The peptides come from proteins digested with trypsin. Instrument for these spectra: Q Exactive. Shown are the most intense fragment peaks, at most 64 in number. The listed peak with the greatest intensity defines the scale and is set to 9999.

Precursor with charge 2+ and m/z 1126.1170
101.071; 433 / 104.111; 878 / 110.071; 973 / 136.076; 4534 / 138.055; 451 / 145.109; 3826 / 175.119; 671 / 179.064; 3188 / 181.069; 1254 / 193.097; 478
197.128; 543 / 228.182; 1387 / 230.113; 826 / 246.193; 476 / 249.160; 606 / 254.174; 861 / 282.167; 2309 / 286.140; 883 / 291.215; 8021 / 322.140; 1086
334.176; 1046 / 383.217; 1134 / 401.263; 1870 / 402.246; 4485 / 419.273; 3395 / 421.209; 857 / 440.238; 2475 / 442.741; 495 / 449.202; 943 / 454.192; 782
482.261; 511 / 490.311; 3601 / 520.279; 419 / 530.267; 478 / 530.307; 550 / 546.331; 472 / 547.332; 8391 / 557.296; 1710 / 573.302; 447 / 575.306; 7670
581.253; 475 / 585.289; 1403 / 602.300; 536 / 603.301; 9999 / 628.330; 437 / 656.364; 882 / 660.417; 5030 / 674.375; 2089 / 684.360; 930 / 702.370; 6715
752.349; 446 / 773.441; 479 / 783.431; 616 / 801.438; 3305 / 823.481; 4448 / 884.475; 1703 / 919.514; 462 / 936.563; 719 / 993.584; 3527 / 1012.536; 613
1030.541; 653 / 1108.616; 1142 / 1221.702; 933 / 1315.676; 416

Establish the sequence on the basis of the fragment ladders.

For the precursor at m/z 1126.1170 in charge state 2+, the neutral mass is 2250.219 Da.

y ladder as read from the C-terminus, with water plus a proton (19.018) as the base:
y1 291.215: +272.197 = K(+144.10)
y2 419.273: +128.058 = Q
y3 490.311: +71.038 = A
y4 547.332: +57.021 = G
y5 660.417: +113.085 = L/I
y6 823.481: +163.064 = Y
y7 936.563: +113.082 = L/I
y8 993.584: +57.021 = G
y9 1108.616: +115.032 = D
y10 1221.702: +113.086 = L/I
Beyond the last y ion, up to the whole peptide (MH+): 1029.52 = a gap (residues unknown)

We read the b series from the N-terminus, starting from a proton (1.007):
b1 282.167: +281.160 = H with the terminal +144.10
b2 383.217: +101.050 = T
b3 440.238: +57.021 = G
b4 603.301: +163.063 = Y
b5 702.370: +99.069 = V
b6 801.438: +99.068 = V
b8 1030.541: +229.103 = a gap, perhaps Q + T
b ion 1315.676: +285.135 = a gap, perhaps E + R, or V + W

From these steps alone: (itraq4)-HTGYVV<229.103>LDGLYLGAQK(itraq4). L stands for leucine or isoleucine, which have the same mass.

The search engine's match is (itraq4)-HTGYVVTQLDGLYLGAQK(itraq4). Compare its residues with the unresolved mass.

- TQ: calculated 229.106, observed 229.103
The whole peptide comes to 2250.225 Da, against 2250.219 measured.

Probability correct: 0.99
Ions assigned: 101.071: immonium Q, 110.071: immonium H, 136.076: immonium Y, 145.109: tag ion, 230.113: internal TQ, 254.174: a1, 282.167: b1, 286.140: internal LDG, 291.215: y1, 322.140: internal TGY, 334.176: internal GLY, 383.217: b2, 401.263: y2-18, 402.246: y2-17, 419.273: y2, 421.209: internal TGYV, 440.238: b3, 449.202: internal DGLY, 490.311: y3, 530.307: y4-17, 547.332: y4, 575.306: a4, 585.289: b4-18, 603.301: b4, 660.417: y5, 674.375: a5, 684.360: b5-18, 702.370: b5, 773.441: a6, 783.431: b6-18, 801.438: b6, 823.481: y6, 884.475: b7-18, 936.563: y7, 993.584: y8, 1012.536: b8-18, 1030.541: b8, 1108.616: y9, 1221.702: y10, 1315.676: b11